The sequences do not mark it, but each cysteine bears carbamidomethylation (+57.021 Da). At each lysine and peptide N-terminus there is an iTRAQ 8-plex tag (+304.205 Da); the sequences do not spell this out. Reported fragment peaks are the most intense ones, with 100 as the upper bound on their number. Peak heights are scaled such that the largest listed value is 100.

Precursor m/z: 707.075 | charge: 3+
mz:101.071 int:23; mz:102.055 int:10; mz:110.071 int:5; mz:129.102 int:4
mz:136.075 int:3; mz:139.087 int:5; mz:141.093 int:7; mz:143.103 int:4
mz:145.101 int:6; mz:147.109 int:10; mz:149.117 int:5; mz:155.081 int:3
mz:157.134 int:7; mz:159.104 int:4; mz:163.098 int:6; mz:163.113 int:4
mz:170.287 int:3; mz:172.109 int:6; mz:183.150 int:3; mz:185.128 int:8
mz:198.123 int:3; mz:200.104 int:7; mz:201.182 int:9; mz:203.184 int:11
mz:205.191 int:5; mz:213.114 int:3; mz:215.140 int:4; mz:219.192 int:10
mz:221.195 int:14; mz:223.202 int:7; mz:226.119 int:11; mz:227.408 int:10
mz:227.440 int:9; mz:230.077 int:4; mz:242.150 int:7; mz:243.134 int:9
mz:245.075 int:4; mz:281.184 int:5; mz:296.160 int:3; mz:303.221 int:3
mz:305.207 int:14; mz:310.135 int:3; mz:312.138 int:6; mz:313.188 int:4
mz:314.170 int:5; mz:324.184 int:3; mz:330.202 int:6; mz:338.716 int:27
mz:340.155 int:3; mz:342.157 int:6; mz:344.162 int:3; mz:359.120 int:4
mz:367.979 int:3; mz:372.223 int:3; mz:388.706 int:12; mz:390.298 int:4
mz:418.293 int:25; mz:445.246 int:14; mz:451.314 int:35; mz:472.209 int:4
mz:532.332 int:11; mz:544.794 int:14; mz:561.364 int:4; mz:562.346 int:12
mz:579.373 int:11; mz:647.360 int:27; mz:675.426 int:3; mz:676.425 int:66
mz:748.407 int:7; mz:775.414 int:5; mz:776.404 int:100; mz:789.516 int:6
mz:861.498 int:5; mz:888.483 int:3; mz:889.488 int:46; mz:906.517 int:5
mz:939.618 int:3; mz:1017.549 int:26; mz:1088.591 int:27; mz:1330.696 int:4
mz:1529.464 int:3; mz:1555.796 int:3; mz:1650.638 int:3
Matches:
1. INDEIQALELPQK - 0.99
Mods: only the fixed ones | Chemical formula: C80[13C]14H159N23[15N]2O29 | Calculated mass: 2118.2146 Da | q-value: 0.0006 | Protein: Apolipoprotein B (APOB, A0A452EWI1) | Observed mass: 2118.203 Da | Residues whose order the peaks leave open: L8-E9
Marked peaks: 101.071 Imm-Q; 102.055 Imm-E; 157.134 internal-AL-CO; 172.109 internal-QA-CO; 185.128 internal-AL; 198.123 internal-PQ-CO; 200.104 internal-QA; 226.119 internal-PQ; 230.077 internal-ND; 242.150 internal-IQ; 243.134 internal-EI; 245.075 internal-DE; 296.160 internal-ALE-H2O; 313.188 internal-IQA; 314.170 internal-ALE; 330.202 y3-NH3^2; 338.716 y3^2; 359.120 internal-NDE; 390.298 a1; 418.293 b1; 451.314 y1; 532.332 b2; 561.364 y2-H2O; 562.346 y2-NH3; 579.373 y2; 647.360 b3; 676.425 y3; 748.407 a4; 776.404 b4; 789.516 y4; 861.498 a5; 889.488 b5; 1017.549 b6; 1088.591 b7; 1330.696 b9

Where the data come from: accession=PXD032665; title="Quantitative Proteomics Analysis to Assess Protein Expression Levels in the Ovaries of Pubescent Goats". Derived from Capra hircus. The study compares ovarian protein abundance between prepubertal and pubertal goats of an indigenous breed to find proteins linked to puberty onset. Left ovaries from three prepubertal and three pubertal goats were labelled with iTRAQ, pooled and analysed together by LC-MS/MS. Conditions of this sample: strain: Anhui white goat; material: ovary; itraq mix: prepubertal and pubertal ovaries. The proteins underwent trypsin digestion. Data were collected on Q Exactive HF.